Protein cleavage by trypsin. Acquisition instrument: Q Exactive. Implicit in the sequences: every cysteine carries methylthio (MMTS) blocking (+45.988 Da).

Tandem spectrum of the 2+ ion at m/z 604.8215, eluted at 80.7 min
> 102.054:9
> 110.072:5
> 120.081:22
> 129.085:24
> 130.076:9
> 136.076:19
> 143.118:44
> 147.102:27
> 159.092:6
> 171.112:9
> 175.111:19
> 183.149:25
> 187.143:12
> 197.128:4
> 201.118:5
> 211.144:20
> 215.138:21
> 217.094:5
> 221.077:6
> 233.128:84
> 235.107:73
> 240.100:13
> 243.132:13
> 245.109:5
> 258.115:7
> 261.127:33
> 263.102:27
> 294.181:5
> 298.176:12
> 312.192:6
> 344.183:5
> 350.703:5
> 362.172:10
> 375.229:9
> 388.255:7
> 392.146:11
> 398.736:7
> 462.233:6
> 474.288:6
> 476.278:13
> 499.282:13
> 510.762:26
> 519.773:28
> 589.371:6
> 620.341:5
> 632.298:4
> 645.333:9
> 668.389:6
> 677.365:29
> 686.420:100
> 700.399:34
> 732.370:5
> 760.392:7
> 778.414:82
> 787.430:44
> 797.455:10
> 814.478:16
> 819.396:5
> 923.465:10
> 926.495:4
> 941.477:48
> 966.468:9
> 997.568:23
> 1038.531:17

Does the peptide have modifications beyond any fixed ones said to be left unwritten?
No modification to report.

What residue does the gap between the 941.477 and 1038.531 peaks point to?
It works out to 97.054, which fits proline (P) (residue mass 97.053).

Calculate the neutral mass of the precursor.
With 1.00728 as the proton mass, (m/z − 1.00728) × 2 = 1207.628 Da.

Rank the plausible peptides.
GLPYTGTMQLK
Estimated probability: 99%

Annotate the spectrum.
{"y3": 388.26, "y5": 620.34, "y6": 677.37, "y7": 778.41, "y8": 941.48, "y9": 1038.53, "y9^2": 519.77, "b2": 171.11, "y8-18": 923.47, "y8-18^2": 462.23, "y9-18^2": 510.76, "a2": 143.12, "internal PYT": 362.17, "immonium Y": 136.08}
Apparently also in the isolation window: DFEQPLTISR, 2+, precursor 603.31. Ions: b2 263.10, b3 392.15, y5 589.37, y6 686.42, y7 814.48